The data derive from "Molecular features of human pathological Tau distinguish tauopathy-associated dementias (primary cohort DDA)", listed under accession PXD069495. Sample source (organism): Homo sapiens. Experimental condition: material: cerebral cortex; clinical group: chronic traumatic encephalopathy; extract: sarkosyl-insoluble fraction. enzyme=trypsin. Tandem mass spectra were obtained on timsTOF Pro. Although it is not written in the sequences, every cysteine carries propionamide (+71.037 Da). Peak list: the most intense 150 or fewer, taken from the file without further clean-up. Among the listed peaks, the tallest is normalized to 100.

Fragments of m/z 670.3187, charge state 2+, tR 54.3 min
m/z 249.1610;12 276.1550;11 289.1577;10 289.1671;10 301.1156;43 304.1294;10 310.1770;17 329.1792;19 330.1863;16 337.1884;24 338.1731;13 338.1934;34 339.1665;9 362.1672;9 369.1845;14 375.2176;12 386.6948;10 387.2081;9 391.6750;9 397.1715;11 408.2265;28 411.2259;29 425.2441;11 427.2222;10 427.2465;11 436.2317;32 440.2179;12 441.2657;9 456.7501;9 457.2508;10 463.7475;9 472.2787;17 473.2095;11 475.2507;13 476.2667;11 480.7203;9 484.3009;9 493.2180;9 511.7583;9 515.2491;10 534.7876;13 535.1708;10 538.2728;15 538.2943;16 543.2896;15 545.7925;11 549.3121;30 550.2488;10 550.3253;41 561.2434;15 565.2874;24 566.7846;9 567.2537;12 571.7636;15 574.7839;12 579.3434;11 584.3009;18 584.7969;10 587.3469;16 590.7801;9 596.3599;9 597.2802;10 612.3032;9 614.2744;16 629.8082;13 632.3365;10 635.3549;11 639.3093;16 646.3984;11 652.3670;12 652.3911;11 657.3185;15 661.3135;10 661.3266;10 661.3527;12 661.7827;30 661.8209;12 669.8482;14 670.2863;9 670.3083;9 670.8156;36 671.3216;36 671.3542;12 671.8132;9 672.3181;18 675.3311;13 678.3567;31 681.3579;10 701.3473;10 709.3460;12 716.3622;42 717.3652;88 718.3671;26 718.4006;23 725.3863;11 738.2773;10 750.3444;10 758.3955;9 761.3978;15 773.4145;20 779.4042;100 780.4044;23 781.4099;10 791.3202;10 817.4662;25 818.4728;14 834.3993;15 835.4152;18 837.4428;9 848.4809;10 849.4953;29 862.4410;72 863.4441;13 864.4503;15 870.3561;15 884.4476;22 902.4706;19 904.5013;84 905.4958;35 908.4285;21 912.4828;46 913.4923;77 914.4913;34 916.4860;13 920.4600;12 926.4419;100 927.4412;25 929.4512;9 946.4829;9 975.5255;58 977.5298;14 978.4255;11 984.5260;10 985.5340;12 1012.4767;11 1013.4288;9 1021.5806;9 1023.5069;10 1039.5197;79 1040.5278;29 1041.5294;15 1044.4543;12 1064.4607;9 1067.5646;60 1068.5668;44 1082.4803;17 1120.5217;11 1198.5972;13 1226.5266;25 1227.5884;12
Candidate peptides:
* DGQLM[Oxidation]TELFNR [99%]
Elemental formula: C56H90N16O20S
Error: -0.7 ppm
Matched intensity: 27%
Source protein: Threonine synthase-like 1 (THNSL1, Q8IYQ7)
Residues: 583-593
Observed mass: 1338.623 Da
Matched peaks: 289.1577 y2; 301.1156 b3; 397.1715 b4-NH3; 436.2317 y3; 511.7583 y8-NH3++; 549.3121 y4; 561.2434 b5; 584.3009 y9++; 661.3135 precursor-H2O++; 661.3266 y5-NH3; 678.3567 y5; 761.3978 y6-H2O; 779.4042 y6; 780.4044 y6 13C; 781.4099 y6 13C2; 791.3202 b7; 862.4410 y7-CH4SO; 863.4441 y7-CH4SO 13C; 908.4285 y7-H2O; 926.4419 y7; 927.4412 y7 13C; 975.5255 y8-CH4SO; 1039.5197 y8; 1040.5278 y8 13C; 1041.5294 y8 13C2
Probable co-eluting peptide: AAMYSVEITVEK (2+, m/z 670.84): 276.1550 y2; 718.4006 y6; 817.4662 y7; 904.5013 y8; 1067.5646 y9; 1198.5972 y10